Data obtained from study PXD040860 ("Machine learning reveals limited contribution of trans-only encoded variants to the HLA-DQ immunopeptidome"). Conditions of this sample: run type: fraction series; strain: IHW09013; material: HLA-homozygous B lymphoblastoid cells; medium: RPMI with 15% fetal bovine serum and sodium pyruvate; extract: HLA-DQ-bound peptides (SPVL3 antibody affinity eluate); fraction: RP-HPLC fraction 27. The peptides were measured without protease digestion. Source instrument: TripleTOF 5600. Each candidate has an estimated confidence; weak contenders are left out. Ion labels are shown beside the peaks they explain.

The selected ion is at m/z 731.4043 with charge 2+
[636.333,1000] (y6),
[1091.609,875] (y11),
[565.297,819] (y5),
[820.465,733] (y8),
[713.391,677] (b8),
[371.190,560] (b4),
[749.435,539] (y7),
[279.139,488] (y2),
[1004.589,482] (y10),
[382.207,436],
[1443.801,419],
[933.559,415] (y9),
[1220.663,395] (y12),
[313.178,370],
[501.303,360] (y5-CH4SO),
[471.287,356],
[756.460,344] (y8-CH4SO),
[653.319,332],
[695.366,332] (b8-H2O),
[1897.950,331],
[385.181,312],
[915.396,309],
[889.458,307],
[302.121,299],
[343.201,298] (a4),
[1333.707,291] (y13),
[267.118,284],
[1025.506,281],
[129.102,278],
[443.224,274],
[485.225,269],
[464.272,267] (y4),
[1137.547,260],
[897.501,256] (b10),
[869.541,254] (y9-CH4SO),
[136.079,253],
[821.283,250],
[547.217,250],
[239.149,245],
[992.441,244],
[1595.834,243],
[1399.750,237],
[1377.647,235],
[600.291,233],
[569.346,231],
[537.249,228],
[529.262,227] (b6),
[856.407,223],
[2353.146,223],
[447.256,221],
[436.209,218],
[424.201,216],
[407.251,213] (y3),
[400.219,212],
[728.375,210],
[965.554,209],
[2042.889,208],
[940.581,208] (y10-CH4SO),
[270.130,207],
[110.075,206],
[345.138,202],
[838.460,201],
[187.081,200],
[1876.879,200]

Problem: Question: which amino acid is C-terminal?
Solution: It is leucine or isoleucine (L/I).

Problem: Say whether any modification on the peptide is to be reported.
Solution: Yes. Mods: oxidation on M14.

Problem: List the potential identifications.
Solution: GALESAIAIATGKM[Oxidation]L
Posterior probability: 99%
Close rivals: -

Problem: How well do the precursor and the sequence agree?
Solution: +2.2 ppm, based on a calculated m/z of 731.4027.

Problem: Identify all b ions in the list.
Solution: b4, b6, b8 and b10.

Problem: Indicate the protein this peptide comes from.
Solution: Pro-cathepsin H (CTSH, P09668), residues 148 to 162.